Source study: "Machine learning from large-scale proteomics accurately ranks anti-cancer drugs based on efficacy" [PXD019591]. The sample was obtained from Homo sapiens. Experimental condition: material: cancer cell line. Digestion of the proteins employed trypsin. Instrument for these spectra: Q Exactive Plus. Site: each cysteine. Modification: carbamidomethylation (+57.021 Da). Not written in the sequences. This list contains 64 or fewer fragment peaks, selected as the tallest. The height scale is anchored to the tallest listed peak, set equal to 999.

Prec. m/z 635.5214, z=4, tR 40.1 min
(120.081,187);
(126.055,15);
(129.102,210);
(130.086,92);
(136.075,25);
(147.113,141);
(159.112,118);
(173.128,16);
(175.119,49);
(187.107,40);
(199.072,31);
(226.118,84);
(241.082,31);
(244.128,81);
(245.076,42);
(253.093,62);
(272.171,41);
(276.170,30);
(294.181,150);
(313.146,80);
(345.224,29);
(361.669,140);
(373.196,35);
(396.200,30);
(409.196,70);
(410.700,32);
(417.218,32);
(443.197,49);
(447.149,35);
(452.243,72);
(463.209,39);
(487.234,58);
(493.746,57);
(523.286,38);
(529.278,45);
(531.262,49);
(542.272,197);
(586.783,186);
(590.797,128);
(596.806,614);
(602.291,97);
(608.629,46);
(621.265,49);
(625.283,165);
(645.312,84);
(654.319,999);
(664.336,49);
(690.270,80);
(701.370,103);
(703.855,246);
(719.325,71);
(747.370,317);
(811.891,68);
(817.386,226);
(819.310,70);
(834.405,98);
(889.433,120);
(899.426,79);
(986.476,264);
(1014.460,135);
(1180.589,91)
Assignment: DKS(ph)FDDEESVDGNRPSSAASAFK
Estimated confidence: firm, 99%
Modifications: phosphorylation on S3; Calculated mass: 2538.0548 Da; Share of listed intensity explained: 54%; Bonds covered: 9 of 22; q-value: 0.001; From protein: CLIP-associating protein 2 (CLASP2, O75122); Location: 6-28; Protein's organism: Homo sapiens; Measured neutral mass: 2538.056 Da; Order taken from the database: D1-K2, S3-E7, G12-A18, A19-A21
Peak assignments:
(120.081,187) (imm. F);
(126.055,15) (?);
(129.102,210) (y1-H2O);
(130.086,92) (y1-NH3);
(136.075,25) (?);
(147.113,141) (y1);
(159.112,118) (int SV-CO);
(173.128,16) (?);
(175.119,49) (?);
(187.107,40) (int SV);
(199.072,31) (?);
(226.118,84) (b2-H2O);
(241.082,31) (?);
(244.128,81) (b2);
(245.076,42) (int DE);
(253.093,62) (?);
(272.171,41) (?);
(276.170,30) (y2-H2O);
(294.181,150) (y2);
(313.146,80) (?);
(345.224,29) (?);
(361.669,140) (?);
(373.196,35) (?);
(396.200,30) (?);
(409.196,70) (?);
(410.700,32) (?);
(417.218,32) (?);
(443.197,49) (int DGNR);
(447.149,35) (?);
(452.243,72) (?);
(463.209,39) (?);
(487.234,58) (?);
(493.746,57) (?);
(523.286,38) (y5);
(529.278,45) (?);
(531.262,49) (?);
(542.272,197) (?);
(586.783,186) (?);
(590.797,128) (?);
(596.806,614) (y12^2+);
(602.291,97) (?);
(608.629,46) (?);
(621.265,49) (?);
(625.283,165) (?);
(645.312,84) (y13-H2O^2+);
(654.319,999) (y13^2+);
(664.336,49) (?);
(690.270,80) (b6-H3PO4);
(701.370,103) (?);
(703.855,246) (y14^2+);
(719.325,71) (?);
(747.370,317) (y15^2+);
(811.891,68) (y16^2+);
(817.386,226) (?);
(819.310,70) (b7-H3PO4);
(834.405,98) (?);
(889.433,120) (?);
(899.426,79) (?);
(986.476,264) (?);
(1014.460,135) (?);
(1180.589,91) (?)